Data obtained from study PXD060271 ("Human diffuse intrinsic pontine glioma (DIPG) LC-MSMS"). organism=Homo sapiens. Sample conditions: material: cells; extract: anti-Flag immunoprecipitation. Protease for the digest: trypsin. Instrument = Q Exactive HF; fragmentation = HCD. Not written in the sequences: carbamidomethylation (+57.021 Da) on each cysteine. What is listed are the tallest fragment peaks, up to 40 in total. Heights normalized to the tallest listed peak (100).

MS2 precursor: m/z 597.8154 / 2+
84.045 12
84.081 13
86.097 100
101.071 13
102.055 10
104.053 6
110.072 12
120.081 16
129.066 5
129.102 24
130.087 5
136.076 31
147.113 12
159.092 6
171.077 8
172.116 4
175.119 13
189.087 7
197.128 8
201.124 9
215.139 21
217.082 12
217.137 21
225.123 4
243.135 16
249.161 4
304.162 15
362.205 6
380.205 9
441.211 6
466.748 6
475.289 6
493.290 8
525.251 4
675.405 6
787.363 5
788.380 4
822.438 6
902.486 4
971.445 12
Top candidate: MLQM[Oxidation]SILGSAK
Confidence: 90%
Modifications: oxidation on M4 | Chemical formula: C50H91N13O16S2 | Calculated monoisotopic mass: 1193.6148 Da | Precursor mass error: +1.2 ppm | Backbone bonds with an ion: 5 of 10 | Observed mass: 1193.616 Da | Termini: one end was not made by the enzyme | Stretches of unproven order: M1-Q3, S5-I6, G8-A10
Fragment annotation: immonium Q-NH3 = 84.045, immonium K-NH3 = 84.081, immonium L/I = 86.097, immonium Q = 101.071, immonium M = 104.053, y_1-H2O+ = 129.102, y_1-NH3+ = 130.087, y_1+ = 147.113, y_2-NH3+ = 201.124, a_2+ = 217.137, y_4+ = 362.205, y_9-H2O++ = 466.748, y_5+ = 475.289, y_7+ = 675.405, y_8+ = 822.438